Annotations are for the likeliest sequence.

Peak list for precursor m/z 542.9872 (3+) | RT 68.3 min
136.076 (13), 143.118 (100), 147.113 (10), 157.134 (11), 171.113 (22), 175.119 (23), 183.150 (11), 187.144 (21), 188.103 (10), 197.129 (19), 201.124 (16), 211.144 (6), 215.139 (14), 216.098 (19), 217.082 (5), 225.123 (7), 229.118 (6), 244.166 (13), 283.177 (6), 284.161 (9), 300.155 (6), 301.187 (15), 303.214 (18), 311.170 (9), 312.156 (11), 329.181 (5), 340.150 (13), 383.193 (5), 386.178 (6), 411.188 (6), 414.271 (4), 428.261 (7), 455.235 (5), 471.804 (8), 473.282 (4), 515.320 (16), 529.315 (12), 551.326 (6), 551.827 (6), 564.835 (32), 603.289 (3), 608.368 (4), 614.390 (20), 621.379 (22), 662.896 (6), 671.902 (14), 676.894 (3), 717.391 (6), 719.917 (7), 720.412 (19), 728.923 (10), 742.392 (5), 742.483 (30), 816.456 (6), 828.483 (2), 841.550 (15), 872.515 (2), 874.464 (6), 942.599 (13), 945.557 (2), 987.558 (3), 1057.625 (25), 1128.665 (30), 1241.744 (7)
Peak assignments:
m/z 143.118: a2
m/z 147.113: y1
m/z 171.113: b2
m/z 187.144: TL-CO internal
m/z 188.103: NT-CO internal
m/z 197.129: TL-H2O internal
m/z 201.124: TV internal
m/z 215.139: TL internal
m/z 216.098: NT internal
m/z 217.082: DT internal
m/z 244.166: y2
m/z 283.177: y3-H2O
m/z 284.161: y3-NH3
m/z 300.155: LAD internal
m/z 301.187: y3
m/z 311.170: LNT-H2O internal
m/z 329.181: LNT internal
m/z 414.271: y4
m/z 471.804: y9++
m/z 515.320: y5
m/z 529.315: y10++
m/z 564.835: y11++
m/z 614.390: y6
m/z 621.379: y12++
m/z 662.896: y13-H2O++
m/z 671.902: y13++
m/z 719.917: y14-H2O++
m/z 720.412: y14-NH3++
m/z 728.923: y14++
m/z 742.483: y7
m/z 841.550: y8
m/z 942.599: y9
m/z 1057.625: y10
m/z 1128.665: y11
m/z 1241.744: y12
Candidates:
* GLNTLADTVKVTLGPK	high
Modifications: none | Mass error: +2.8 ppm | Intensity explained: 74% | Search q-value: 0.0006 | Measured neutral mass: 1625.940 Da

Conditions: Conditions of this sample: organism: Homo sapiens (ancient); material: dental calculus; extract: demineralized, SP3 protein extraction. Protein digestion was performed with trypsin. Instrument: Q Exactive.